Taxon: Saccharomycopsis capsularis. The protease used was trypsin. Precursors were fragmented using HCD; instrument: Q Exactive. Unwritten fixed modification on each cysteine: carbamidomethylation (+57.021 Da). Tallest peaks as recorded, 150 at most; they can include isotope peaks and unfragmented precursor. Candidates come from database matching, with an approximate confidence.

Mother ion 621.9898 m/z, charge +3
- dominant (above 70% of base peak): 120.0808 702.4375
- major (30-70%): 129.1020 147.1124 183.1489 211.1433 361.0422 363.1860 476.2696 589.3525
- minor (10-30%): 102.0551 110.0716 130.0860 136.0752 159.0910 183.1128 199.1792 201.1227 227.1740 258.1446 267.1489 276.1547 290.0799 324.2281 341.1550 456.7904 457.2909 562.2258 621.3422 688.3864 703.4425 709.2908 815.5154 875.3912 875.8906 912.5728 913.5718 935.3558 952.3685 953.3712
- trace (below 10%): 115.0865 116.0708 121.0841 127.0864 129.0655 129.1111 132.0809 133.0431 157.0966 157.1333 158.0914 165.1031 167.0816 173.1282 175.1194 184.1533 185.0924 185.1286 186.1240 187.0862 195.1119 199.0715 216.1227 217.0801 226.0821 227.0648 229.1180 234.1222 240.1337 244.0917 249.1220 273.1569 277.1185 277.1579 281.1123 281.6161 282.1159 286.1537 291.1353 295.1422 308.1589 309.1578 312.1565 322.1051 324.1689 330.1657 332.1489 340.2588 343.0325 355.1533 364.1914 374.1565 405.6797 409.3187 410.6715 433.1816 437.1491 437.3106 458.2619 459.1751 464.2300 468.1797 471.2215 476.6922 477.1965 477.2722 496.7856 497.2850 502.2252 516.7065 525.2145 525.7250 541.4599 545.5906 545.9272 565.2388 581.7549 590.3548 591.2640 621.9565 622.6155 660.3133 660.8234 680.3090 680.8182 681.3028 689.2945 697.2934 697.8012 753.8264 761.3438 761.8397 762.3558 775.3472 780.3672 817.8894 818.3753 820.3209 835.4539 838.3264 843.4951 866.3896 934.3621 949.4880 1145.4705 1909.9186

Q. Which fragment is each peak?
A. 147.1124 y1, 276.1547 y2, 363.1860 y3, 476.2696 y4, 589.3525 y5, 702.4375 y6, 815.5154 y7, 912.5728 y8, 456.7904 y8^2, 433.1816 b7^2, 476.6922 b8^2, 525.2145 b9^2, 581.7549 b10^2, 129.1020 y1-18, 130.0860 y1-17, 258.1446 y2-18, 458.2619 y4-18, 934.3621 b8-18, 935.3558 b8-17, 468.1797 b8-17^2, 516.7065 b9-17^2, 312.1565 LSE-18 internal, 324.2281 PLL internal, 330.1657 LSE internal, 340.2588 LLL internal, 437.1491 CEF internal, 437.3106 PLLL internal, 565.2388 KCEF internal, 102.0551 Imm-E, 120.0808 Imm-F, 133.0431 Imm-C(cam), 121.0841 Imm-F M+1, 277.1579 y2 M+1, 364.1914 y3 M+1, 457.2909 y8^2 M+1, 477.1965 b8^2 M+1, 477.2722 y4 M+1, 590.3548 y5 M+1, 703.4425 y6 M+1, 913.5718 y8 M+1

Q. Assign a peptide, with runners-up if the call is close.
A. NGKCEFESPLLLLSEK [very strong]

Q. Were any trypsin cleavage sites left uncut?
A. 1 skipped, after K3.

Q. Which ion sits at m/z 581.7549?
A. The annotation at m/z 581.7549 is b10^2, which stands for the first 10 residues (NGKCEFESPL), charge 2+.

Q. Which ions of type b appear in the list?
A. b7, b8, b9 and b10.